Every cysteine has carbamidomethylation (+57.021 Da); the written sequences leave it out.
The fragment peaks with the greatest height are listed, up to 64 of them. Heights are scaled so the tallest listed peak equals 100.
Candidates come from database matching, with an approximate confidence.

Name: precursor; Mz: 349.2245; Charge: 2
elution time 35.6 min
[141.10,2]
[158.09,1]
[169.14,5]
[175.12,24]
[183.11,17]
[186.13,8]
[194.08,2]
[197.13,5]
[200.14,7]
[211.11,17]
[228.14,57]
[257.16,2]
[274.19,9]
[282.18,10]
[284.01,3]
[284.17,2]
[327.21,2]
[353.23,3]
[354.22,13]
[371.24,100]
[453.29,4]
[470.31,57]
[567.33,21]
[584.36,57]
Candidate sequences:
1. INVPVR (80%)
2. LNVPVR (20%)
Leucine and isoleucine cannot be told apart here.
Measured neutral mass: 696.434 Da
Marked peaks, assuming the first: 158.09 (y1-NH3); 169.14 (VP-CO internal); 175.12 (y1); 197.13 (VP internal); 200.14 (a2); 211.11 (b2-NH3); 228.14 (b2); 257.16 (y2-NH3); 274.19 (y2); 327.21 (b3); 353.23 (y3-H2O); 354.22 (y3-NH3); 371.24 (y3); 453.29 (y4-NH3); 470.31 (y4); 567.33 (y5-NH3); 584.36 (y5)

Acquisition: Taxon: Homo sapiens. Enzyme: trypsin. Fragmentation used: HCD.